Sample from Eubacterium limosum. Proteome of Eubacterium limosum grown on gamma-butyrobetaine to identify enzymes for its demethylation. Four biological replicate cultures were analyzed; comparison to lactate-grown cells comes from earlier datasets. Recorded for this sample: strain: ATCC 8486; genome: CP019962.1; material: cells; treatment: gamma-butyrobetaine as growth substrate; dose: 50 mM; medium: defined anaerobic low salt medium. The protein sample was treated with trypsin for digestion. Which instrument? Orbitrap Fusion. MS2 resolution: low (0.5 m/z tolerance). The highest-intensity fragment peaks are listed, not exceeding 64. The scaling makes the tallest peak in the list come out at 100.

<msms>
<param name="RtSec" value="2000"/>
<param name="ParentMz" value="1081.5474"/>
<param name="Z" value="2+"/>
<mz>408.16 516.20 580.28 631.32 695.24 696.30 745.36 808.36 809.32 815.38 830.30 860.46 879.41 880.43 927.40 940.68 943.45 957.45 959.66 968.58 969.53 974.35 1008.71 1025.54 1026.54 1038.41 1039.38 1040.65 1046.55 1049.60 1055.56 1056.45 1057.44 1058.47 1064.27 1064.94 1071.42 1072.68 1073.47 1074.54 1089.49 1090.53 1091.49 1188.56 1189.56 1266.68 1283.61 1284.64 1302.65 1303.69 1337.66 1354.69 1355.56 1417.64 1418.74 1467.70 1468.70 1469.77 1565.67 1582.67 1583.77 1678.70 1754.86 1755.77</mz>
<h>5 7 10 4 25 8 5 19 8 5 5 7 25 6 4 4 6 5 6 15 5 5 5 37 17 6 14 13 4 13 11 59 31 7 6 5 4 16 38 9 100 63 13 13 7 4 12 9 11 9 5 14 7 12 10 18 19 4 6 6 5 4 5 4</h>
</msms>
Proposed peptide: LLQENFDNVPLALDTANM(ox)K
Reliability: firm
Modified residues: oxidation on M18
Calculated monoisotopic mass: 2161.0725 Da
Intensity explained: 76%
Backbone bonds with an ion: 11 of 18
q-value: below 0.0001
Source protein: Carbon monoxide dehydrogenase (acsE, A0A0U3EME7)
Position in protein: 66-84
Taxon: Eubacterium limosum
Order taken from the database: Q3-E4, N5-F6, P10-L11, T15-A16, N17-K19
Interpreted peaks:
408.16,y(3)
580.28,b(5)-H2O or y(5)
695.24,y(6)
696.30,y(6) 13C
745.36,b(6)
808.36,y(7)
809.32,y(7) 13C
860.46,b(7)
879.41,y(8)
880.43,y(8) 13C
957.45,b(8)-NH3
968.58,y(17)++
1055.56,b(9)-H2O
1056.45,b(9)-NH3
1057.44,b(9)-NH3 13C
1071.42,y(10)-H2O
1072.68,parent-H2O++
1073.47,b(9)
1074.54,b(9) 13C
1089.49,y(10)
1090.53,y(10) 13C
1188.56,y(11)
1189.56,y(11) 13C
1266.68,b(11)-NH3
1283.61,b(11)
1302.65,y(12)
1303.69,y(12) 13C
1337.66,b(12)-NH3
1354.69,b(12)
1355.56,b(12) 13C
1417.64,y(13)
1418.74,y(13) 13C
1467.70,b(13)
1468.70,b(13) 13C
1565.67,b(14)-NH3
1582.67,b(14)
1583.77,b(14) 13C
1678.70,y(15)
1754.86,b(16)
1755.77,b(16) 13C